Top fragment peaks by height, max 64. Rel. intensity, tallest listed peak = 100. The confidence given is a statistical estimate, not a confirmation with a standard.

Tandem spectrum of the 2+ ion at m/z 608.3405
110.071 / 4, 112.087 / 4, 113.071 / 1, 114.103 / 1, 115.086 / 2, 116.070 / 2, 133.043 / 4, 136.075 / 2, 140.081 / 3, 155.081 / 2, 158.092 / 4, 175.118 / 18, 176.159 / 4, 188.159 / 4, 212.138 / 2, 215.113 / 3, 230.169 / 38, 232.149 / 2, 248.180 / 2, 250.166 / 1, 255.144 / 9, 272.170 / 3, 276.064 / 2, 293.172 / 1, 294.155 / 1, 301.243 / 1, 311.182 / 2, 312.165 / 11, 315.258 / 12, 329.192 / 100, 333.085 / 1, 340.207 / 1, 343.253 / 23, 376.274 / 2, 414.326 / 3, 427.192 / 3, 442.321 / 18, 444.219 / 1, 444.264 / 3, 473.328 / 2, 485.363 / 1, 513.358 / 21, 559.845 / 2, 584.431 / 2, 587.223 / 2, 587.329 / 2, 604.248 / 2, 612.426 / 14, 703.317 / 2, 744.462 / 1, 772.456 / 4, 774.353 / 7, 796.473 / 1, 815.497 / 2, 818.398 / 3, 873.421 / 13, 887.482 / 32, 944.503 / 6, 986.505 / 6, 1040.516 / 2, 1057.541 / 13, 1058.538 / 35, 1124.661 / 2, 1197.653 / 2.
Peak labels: 175.118 y1 +R, 272.170 y2 +P, 329.192 y3 +G, 444.219 y4 +D, 604.248 y5 +C[Carbamidomethyl], 703.317 y6 +V, 774.353 y7 +A, 873.421 y8 +V, 343.253 b1 +[TMT6plex]-L, 442.321 b2 +V, 513.358 b3 +A, 612.426 b4 +V, 772.456 b5 +C[Carbamidomethyl], 887.482 b6 +D, 944.503 b7 +G, 158.092 y1-NH3, 255.144 y2-NH3, 311.182 y3-H2O, 312.165 y3-NH3, 427.192 y4-NH3, 587.223 y5-NH3, 315.258 a1, 414.326 a2, 485.363 a3, 584.431 a4, 744.462 a5, 155.081 internal GP, 276.064 internal C[Carbamidomethyl]D, 333.085 internal C[Carbamidomethyl]DG, 112.087 imm. R-NH3, 133.043 imm. C(cam), 230.169 whole tag
Sequences that fit:
1) [TMT6plex]-LVAVC[Carbamidomethyl]DGPR - 0.99
Modified residues: a TMT 6/10/11-plex tag on the N-terminus and carbamidomethylation on C5 | Chemical formula: C49[13C]4H91N14[15N]O15S | Precursor mass error: +1.7 ppm | Explained intensity: 76% | Cleavages seen: 8 of 8 | From protein: Uncharacterized protein (NEMVEDRAFT_v1g221287, A7T2A4) | Observed mass: 1214.666 Da | Order not fixed by the main ion series: none

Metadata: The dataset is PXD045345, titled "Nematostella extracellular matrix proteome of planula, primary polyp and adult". Sample species: Nematostella vectensis. Recorded for this sample: material: decellularized mesoglea (extracellular matrix). The protein sample was treated with trypsin for digestion. Instrument | Q Exactive.